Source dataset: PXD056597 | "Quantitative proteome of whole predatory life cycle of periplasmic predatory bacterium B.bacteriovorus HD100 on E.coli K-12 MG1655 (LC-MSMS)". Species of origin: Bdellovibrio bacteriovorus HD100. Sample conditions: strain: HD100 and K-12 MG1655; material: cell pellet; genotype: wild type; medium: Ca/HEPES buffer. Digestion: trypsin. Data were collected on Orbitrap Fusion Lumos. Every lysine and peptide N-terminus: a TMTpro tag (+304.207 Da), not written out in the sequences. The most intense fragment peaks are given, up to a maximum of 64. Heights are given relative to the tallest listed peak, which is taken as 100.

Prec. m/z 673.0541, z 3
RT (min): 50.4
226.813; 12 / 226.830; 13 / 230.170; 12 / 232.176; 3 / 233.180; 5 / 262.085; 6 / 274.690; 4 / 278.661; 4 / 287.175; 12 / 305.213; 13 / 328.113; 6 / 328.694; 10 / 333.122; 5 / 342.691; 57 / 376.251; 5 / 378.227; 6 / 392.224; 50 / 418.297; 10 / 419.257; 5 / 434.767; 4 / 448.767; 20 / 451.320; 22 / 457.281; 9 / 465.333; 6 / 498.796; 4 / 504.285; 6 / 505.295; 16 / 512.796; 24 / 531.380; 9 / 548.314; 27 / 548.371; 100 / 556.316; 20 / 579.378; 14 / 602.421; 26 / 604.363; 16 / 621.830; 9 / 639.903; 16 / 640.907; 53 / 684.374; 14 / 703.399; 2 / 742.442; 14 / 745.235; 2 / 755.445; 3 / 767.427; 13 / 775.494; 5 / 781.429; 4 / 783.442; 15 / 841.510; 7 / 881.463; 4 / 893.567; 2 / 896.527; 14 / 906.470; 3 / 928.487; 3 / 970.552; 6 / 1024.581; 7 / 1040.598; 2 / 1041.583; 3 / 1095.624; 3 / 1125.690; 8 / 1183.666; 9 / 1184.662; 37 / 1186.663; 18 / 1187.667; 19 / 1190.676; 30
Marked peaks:
y1 +K 451.320
y2 +P 548.371
y2++ 274.690
y4 +NL 775.494
b1 +N 419.257
b2 +H 556.316
b2++ 278.661
b3 +Q 684.374
b3++ 342.691
b4 +V 783.442
b4++ 392.224
b5 +L 896.527
b5++ 448.767
b6 +Q 1024.581
b6++ 512.796
b7 +A 1095.624
b7++ 548.314
b8++ +M(ox) 621.830
b6-NH3++ 504.285
a4 755.445
int. M(ox)N 262.085
int. AM(ox)N 333.122
whole tag 305.213
Interpretation: NHQVLQAM(ox)NLPK - very strong
Formula: C76[13C]14H151N21[15N]4O24S
Precursor mass error: -1.5 ppm
Explained intensity: 49%
Backbone bonds with an ion: 10 of 11
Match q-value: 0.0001
Observed mass: 2016.140 Da
Order not fixed by the main ion series: N9-L10